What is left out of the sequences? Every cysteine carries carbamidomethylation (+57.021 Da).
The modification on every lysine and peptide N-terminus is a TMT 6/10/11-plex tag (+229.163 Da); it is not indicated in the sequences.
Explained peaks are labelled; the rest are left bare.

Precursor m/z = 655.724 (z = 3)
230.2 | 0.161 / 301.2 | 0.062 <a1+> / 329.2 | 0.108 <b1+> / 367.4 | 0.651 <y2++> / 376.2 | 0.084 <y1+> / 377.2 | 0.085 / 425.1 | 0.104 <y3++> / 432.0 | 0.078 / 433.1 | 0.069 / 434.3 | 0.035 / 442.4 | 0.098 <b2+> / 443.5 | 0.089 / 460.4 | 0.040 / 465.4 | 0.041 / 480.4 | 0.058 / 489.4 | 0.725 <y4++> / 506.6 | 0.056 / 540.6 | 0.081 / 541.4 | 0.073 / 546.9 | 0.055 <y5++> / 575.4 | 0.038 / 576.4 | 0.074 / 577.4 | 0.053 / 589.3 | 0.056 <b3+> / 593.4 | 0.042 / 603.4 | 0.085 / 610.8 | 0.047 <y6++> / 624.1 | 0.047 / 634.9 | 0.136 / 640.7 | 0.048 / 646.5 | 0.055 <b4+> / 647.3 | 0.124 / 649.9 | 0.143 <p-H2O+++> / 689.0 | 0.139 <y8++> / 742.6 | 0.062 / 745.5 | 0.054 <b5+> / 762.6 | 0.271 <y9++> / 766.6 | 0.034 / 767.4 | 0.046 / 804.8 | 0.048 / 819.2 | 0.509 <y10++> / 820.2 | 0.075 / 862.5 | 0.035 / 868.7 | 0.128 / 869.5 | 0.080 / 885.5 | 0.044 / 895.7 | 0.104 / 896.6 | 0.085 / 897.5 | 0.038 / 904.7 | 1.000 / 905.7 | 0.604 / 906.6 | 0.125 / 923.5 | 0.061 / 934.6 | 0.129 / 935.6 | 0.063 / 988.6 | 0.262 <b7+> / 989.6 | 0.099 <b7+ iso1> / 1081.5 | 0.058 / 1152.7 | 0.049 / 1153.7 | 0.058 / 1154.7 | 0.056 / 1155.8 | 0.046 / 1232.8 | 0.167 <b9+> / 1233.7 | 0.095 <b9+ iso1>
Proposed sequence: VIFGVQDEDKK (confidence 99%)
Modified residues: only the fixed ones; Intensity explained: 45%; Cleavages seen: 10 of 10; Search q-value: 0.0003; Protein match: Complement C3 (C3, P01026); Position in protein: 271-281; Observed mass: 1964.150 Da

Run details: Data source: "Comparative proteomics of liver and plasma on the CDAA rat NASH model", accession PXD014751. Sample from Rattus norvegicus. Conditions of this sample: strain: Han Wistar (RjHan:WI); time: 12 weeks on diet; diet: CDAA and CSAA animals mixed in one TMT plex. For digestion, trypsin was used. Acquisition details: instrument Orbitrap Fusion Lumos, fragmentation CID. Expect fragment mass errors of up to 0.5 m/z.